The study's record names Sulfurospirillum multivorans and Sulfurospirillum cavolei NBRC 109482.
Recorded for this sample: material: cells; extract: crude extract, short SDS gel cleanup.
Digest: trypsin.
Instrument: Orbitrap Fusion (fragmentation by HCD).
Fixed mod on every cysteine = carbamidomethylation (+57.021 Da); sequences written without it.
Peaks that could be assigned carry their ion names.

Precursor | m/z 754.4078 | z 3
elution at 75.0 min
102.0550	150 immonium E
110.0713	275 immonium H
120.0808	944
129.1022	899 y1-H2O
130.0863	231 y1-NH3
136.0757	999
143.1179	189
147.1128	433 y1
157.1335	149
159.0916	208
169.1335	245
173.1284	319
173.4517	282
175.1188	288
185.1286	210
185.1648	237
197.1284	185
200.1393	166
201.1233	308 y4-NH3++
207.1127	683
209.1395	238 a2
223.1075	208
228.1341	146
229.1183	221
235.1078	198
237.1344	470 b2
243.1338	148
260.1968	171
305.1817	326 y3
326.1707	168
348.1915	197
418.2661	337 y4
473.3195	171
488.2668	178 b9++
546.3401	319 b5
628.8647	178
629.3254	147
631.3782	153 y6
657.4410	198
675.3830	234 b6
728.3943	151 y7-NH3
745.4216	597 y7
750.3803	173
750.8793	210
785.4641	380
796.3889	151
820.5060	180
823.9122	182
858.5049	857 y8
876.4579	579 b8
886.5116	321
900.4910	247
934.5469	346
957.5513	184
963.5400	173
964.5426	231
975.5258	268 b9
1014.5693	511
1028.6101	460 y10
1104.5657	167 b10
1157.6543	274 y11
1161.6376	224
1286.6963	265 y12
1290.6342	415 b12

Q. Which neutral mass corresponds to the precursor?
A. (m/z − 1.00728) × 3 = 2260.202 Da.

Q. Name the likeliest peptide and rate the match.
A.
1. HVPLVESNVEEGILNNVLGTK (0.99)

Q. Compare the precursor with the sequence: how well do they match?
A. Theoretical m/z = 754.4094, thus error = -2.1 ppm.

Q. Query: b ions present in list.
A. b2, b5, b6, b8, b9, b10 and b12.